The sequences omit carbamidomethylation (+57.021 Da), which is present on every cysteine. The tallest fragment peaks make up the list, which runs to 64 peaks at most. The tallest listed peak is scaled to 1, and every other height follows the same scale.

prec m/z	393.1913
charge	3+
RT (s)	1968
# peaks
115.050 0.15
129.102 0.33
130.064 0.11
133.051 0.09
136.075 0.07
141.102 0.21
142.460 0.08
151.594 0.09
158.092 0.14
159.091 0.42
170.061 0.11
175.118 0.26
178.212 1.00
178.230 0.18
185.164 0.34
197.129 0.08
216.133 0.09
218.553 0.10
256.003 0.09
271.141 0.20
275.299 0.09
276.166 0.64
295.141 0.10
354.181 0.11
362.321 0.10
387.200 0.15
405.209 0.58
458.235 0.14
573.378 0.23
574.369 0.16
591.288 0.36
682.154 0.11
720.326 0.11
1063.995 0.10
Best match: SK(gg)QEWETR (99%)
PTMs: a diglycine remnant of ubiquitin on K2
Molecular formula: C49H76N16O18
Monoisotopic mass: 1176.5523 Da
Share of listed intensity explained: 39%
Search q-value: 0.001
Measured neutral mass: 1176.552 Da
Order not fixed by the main ion series: S1-Q3
Peak assignments: y1 +R = 175.118, y2 +T = 276.166, y3 +E = 405.209, y4 +W = 591.288, y5 +E = 720.326, b3 +SK(gg)Q = 458.235, y1-NH3 = 158.092, y3-H2O = 387.200, imm(W) = 159.091

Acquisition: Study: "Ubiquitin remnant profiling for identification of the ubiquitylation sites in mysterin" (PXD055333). Sampled organism(s): Homo sapiens. Sample conditions: strain: HEK293T; material: cells; genotype: mysterin RING finger mutant (H4014N) overexpression; extract: K-ε-GG ubiquitin remnant peptide enrichment. Enzymatic digestion was performed using trypsin. Instrument: Orbitrap Fusion Lumos; fragmentation: HCD.